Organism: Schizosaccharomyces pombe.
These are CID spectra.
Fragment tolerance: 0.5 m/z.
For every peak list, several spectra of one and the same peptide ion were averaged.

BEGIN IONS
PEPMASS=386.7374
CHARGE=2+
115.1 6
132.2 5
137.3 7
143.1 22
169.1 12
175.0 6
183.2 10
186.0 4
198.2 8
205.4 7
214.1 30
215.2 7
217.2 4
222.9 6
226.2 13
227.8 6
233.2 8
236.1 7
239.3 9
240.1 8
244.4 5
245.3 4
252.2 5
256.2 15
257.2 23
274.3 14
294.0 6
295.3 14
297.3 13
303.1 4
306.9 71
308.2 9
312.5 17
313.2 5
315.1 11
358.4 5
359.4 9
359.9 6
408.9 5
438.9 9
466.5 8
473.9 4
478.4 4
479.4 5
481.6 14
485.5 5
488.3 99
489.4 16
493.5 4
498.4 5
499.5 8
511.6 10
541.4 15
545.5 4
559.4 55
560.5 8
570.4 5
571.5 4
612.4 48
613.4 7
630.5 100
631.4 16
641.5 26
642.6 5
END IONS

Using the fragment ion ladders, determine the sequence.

The precursor appears at m/z 386.7374 with charge 2+; its neutral mass is 771.460 Da.

y series from the C-terminal end, starting value H2O + H+ (19.018):
y1 132.2: +113.2 = L/I
y ion 488.3: +356.1 = a gap, left open
y ion 559.4: +71.1 = A
y ion 630.5: +71.1 = A
Whole peptide (MH+) minus the last y ion: 142.0 = perhaps A + A

The b series goes from the N-terminus, and its starting value is a proton (1.007):
b2 143.1: +142.1 = perhaps A + A
b3 214.1: +71.0 = A
b ion 641.5: +427.4 = a gap, left open
Gap between the last b ion and the whole peptide (MH+, less water): 113.0 = L/I

These steps get as far as [gap 142.1]AA[gap 356.1]L, leaving the gaps open. Any L could be I.

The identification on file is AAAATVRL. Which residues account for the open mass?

AA weighs 142.074, for the gap of 142.1.
TVR weighs 356.217, for the gap of 356.1.
Whole peptide: calculated 771.460 Da, measured 771.460.

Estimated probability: 95%
Annotation: y1 at 132.2, b2 at 143.1, b3 at 214.1, a4 at 257.2, y6-H2O^2+ at 306.9, y4 at 488.3, y4 M+1 at 489.4, y5-H2O at 541.4, y5 at 559.4, y5 M+1 at 560.5, y6 at 630.5, y6 M+1 at 631.4, b7 at 641.5, b7 M+1 at 642.6